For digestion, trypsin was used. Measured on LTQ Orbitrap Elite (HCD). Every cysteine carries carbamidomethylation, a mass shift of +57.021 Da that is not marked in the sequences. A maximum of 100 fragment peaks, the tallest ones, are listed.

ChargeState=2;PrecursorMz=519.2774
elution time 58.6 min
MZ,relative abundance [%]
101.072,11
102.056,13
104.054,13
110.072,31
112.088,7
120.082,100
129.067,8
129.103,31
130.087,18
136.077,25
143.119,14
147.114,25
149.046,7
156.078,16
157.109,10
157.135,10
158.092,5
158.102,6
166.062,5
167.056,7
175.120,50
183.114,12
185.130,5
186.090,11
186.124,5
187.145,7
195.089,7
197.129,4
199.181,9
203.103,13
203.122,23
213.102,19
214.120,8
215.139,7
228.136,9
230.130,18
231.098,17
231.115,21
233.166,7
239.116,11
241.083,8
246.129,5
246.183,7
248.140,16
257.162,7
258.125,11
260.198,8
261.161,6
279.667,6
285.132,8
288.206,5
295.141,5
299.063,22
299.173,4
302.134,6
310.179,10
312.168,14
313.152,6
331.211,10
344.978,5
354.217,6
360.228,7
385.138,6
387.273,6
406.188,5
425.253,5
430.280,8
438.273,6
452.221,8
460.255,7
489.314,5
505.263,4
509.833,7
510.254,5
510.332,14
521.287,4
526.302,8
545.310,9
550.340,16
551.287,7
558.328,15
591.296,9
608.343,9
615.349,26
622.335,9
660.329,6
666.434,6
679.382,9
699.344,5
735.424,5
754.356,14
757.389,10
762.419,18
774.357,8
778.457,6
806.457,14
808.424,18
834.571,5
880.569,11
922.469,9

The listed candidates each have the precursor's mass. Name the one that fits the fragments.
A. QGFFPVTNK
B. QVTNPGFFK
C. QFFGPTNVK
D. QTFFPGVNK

C

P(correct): 99%
Peak labels: y1 (147.114), y2 (246.183), y3 (360.228), y5 (558.328), y5++ (279.667), y6 (615.349), y7 (762.419), y1-H2O (129.103), y1-NH3 (130.087), y6-H2O++ (299.173), b2-H2O (258.125), b7-H2O (774.357), a1 (101.072), a2 (248.140), int PTN-H2O (295.141), int PTN (313.152), imm. F (120.082)